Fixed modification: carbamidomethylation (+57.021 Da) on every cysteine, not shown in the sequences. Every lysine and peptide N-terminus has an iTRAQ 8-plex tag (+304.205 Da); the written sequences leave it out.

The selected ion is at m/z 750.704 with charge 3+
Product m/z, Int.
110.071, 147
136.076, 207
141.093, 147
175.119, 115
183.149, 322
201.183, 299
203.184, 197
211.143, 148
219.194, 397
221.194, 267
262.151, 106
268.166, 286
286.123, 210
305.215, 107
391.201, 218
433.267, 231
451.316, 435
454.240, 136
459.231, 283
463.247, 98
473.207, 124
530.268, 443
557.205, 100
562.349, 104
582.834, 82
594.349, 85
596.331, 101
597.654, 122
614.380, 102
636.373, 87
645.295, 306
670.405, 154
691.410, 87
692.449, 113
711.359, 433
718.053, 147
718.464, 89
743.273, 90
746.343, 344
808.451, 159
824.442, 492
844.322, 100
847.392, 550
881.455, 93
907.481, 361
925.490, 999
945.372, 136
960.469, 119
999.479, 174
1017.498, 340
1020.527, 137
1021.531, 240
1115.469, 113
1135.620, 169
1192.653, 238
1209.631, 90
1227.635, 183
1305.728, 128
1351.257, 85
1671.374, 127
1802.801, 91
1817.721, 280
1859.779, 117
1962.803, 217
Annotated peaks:
175.119,y1 +R
262.151,y2 +S
557.205,y5 +GAS(+79.97)
743.273,y7 +DA
844.322,y8 +T
945.372,y9 +T
1115.469,y11 +GL
433.267,b1 +Q
596.331,b2 +Y
711.359,b3 +D
824.442,b4 +L
925.490,b5 +T
1135.620,b7 +PL
1192.653,b8 +G
1305.728,b9 +L
459.231,y5-H3PO4
530.268,y6-H3PO4
645.295,y7-H3PO4
746.343,y8-H3PO4
847.392,y9-H3PO4
960.469,y10-H3PO4
1017.498,y11-H3PO4
1227.635,y13-H3PO4
907.481,b5-H2O
718.053,precursor-H3PO4^3+
183.149,int PL-CO
211.143,int PL
268.166,int PLG
136.076,immonium Y
305.215,intact tag
Likeliest peptide: QYDLTPLGLTTDAGAS(+79.97)SR
ID confidence: 0.90
Competing matches: QYDLTPLGLTTDAGASS(+79.97)R, 0.10
PTMs: phosphorylation on S16; Elemental formula: C86[13C]7H153N25[15N]O36P; Share of listed intensity explained: 58%; Precursor neutral mass: 2249.090 Da; Stretches of unproven order: P6-L7, D12-A13, G14-S16

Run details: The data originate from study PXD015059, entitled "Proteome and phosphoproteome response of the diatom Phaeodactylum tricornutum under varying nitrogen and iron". Species sampled: Phaeodactylum tricornutum. MS/MS acquired on LTQ Orbitrap Velos.